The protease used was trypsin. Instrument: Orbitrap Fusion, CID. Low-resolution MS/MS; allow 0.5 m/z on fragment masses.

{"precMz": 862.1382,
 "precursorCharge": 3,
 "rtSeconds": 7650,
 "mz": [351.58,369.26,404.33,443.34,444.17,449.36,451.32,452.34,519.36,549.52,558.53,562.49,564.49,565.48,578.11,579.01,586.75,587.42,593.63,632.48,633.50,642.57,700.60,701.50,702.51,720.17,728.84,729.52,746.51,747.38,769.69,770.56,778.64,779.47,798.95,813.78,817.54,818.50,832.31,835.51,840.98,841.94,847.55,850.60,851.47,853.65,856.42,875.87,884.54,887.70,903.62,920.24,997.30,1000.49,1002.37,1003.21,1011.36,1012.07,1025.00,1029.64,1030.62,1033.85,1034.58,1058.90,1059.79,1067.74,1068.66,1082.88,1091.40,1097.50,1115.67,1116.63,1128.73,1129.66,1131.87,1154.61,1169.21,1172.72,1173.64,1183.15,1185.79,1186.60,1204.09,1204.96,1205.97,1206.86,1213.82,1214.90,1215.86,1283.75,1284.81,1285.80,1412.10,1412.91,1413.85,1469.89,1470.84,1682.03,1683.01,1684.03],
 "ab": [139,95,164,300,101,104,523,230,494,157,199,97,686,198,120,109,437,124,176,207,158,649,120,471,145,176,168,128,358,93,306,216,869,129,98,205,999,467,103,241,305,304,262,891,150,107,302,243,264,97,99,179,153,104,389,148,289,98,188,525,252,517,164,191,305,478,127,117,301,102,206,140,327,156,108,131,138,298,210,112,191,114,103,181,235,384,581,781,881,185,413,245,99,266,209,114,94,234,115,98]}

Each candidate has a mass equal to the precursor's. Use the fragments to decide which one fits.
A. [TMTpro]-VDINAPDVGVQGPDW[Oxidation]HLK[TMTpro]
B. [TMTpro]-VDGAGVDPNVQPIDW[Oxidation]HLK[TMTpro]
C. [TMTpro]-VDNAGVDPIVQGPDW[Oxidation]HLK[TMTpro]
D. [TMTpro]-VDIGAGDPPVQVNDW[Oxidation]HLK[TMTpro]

Best fit: A
Compare the matched b and y ions: 32 for A, 16 for B, 23 for C and 19 for D.

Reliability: probable
Annotated peaks:
b1 404.33
y1 451.32
b2 519.36
y6^2 558.53
y2 564.49
y2 iso1 565.48
b9^2 593.63
b3 632.48
y9^2 700.60
y3 701.50
y3 iso1 702.51
y10^2 728.84
b4 746.51
b4 iso1 747.38
y11^2 778.64
b5 817.54
b5 iso1 818.50
precursor-H2O^3 856.42
y13^2 884.54
y4 903.62
y14^2 920.24
b16^2 1011.36
b7 1029.64
b7 iso1 1030.62
y16^2 1033.85
b17^2 1067.74
y17^2 1091.40
y6 1115.67
y6 iso1 1116.63
b8 1128.73
b8 iso1 1129.66
y7 1172.72
y7 iso1 1173.64
b9 1185.79
b9 iso1 1186.60
y8-NH3 1283.75
b10 1284.81
b10 iso1 1285.80
b11 1412.91
b11 iso1 1413.85
b12 1469.89
b12 iso1 1470.84
b14 1682.03
b14 iso1 1683.01